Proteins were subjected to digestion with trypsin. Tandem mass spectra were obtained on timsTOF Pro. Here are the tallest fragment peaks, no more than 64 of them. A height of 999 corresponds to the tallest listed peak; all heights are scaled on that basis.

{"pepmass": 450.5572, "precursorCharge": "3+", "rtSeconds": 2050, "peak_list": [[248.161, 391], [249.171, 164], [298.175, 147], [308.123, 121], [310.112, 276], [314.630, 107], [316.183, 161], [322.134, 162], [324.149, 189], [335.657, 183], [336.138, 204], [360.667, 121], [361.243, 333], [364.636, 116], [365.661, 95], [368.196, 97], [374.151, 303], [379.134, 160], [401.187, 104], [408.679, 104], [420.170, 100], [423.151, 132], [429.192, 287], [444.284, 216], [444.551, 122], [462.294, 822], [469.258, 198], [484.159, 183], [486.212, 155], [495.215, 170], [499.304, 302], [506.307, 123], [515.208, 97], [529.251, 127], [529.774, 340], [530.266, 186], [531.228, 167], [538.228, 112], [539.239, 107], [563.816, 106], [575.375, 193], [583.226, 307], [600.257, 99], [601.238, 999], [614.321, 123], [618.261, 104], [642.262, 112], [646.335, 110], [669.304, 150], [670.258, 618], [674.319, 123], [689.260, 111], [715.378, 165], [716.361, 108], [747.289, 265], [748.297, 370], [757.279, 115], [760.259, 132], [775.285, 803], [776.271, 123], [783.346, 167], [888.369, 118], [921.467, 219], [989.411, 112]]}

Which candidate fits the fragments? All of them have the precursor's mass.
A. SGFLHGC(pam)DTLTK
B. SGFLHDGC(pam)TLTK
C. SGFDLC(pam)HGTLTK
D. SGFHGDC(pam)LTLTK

D. The b and y ion matches total 7 for A, 7 for B, 7 for C and 13 for D.

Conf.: 99%
Ions assigned:
  248.161 y2
  361.243 y3
  462.294 y4
  575.375 y5
  921.467 y8
  529.774 y9^2
  429.192 b4
  486.212 b5
  601.238 b6
  775.285 b7
  888.369 b8
  989.411 b9
  495.215 b9^2
  444.284 y4-H2O
  583.226 b6-H2O
  757.279 b7-H2O
  379.134 b7-H2O^2
  747.289 a7
  444.551 precursor-H2O^3